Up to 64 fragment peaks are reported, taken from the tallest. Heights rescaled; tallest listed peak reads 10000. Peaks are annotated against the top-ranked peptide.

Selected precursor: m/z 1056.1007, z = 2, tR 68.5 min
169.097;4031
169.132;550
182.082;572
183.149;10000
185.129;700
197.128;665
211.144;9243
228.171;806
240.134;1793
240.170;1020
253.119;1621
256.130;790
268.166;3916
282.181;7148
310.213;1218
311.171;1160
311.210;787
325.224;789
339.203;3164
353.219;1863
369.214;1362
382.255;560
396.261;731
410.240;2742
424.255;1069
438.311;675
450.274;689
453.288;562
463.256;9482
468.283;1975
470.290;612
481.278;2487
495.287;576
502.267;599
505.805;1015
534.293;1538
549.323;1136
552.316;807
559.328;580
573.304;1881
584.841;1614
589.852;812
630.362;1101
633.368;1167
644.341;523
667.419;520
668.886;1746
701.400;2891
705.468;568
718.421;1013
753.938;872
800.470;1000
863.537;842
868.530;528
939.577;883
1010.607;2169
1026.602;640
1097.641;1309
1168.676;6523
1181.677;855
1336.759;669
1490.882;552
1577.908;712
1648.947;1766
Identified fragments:
182.082 y1 +Y
253.119 y2 +A
463.256 y4 +PI
534.293 y5 +A
256.130 b3 +SAP
369.214 b4 +I
468.283 b5 +V
863.537 b9
1026.602 b10 +Y
1097.641 b11 +A
549.323 b11²⁺
1168.676 b12 +A
584.841 b12²⁺
633.368 b13²⁺ +P
1336.759 b14 +A
668.886 b14²⁺
718.421 b15²⁺ +V
753.938 b16²⁺ +A
1577.908 b17 +A
1648.947 b18 +A
450.274 b5-H2O
240.134 internal AAP
268.166 internal PVA
282.181 internal API
310.213 internal PIV
311.171 internal AAPA
325.224 internal VKP
339.203 internal APAV
353.219 internal AAPI
396.261 internal KPVA
410.240 internal PAVAA
438.311 internal PIVK
481.278 internal PAVAAA
502.267 internal PVAYA
573.304 internal PVAYAA
Match: SAPIVKPVAYAAPAVAAAPIAY, firm
Modified residues: none; Explained intensity: 60%; Bond coverage: 15 of 21; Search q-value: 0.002; Taxon: Hermetia illucens; Measured neutral mass: 2110.187 Da

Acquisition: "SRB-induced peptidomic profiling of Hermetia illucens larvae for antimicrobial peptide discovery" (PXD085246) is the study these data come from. Source organism: Hermetia illucens. Whole larvae collected 24 h after injection were ground in liquid nitrogen and lysed in 8 M urea with protease inhibitor, sonicated and centrifuged; peptides were collected by ultrafiltration and analysed by EASY-nLC 1200 nanoLC-MS/MS on a Q Exactive HF-X. Sample details: material: whole larvae; time: fifth-instar larvae, 24 h after challenge; treatment: untreated control; extract: 8 M urea lysate, ultrafiltration filtrate (peptides). The peptides were not produced by a protease digestion step. Data were collected with HCD fragmentation on Q Exactive HF-X.